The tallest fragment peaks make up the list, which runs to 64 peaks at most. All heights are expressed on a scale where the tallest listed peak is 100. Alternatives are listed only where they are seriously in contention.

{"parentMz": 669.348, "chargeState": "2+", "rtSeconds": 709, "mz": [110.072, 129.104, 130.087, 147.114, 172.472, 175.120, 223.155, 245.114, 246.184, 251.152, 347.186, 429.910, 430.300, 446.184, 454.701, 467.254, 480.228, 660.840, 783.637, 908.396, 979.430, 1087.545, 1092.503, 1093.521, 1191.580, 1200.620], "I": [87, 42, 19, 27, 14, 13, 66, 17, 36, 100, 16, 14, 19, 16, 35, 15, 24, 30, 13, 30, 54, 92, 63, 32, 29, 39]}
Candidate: HLNDQANDALVK (99%)
Modifications: none
Theoretical neutral mass: 1336.6735 Da
Bond coverage: 7 of 11
Protein: Uncharacterized protein (SAMN02745219_03191, A0A1M6LMI8)
Order not shown by the fragments: N3-D4, Q5-D8
Assignments:
immonium H 110.072
y1-H2O 129.104
y1-NH3 130.087
y1 147.114
a2 223.155
y2 246.184
b2 251.152
b3-H2O 347.186
y4 430.300
b8-NH3²⁺ 446.184
b8²⁺ 454.701
b4 480.228
precursor-NH3²⁺ 660.840
b8 908.396
b9 979.430
y10 1087.545
b10 1092.503
b11 1191.580
y11 1200.620

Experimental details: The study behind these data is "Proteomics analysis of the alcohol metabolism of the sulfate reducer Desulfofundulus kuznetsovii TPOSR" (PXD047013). Sample: Desulfofundulus sp. TPOSR. Recorded for this sample: strain: TPOSR (DSM 110707); genome: GCF_011393055.1; material: cells; time: mid-exponential phase. Digest: trypsin. Tandem mass spectra were obtained on Orbitrap Exploris 480 by means of HCD fragmentation.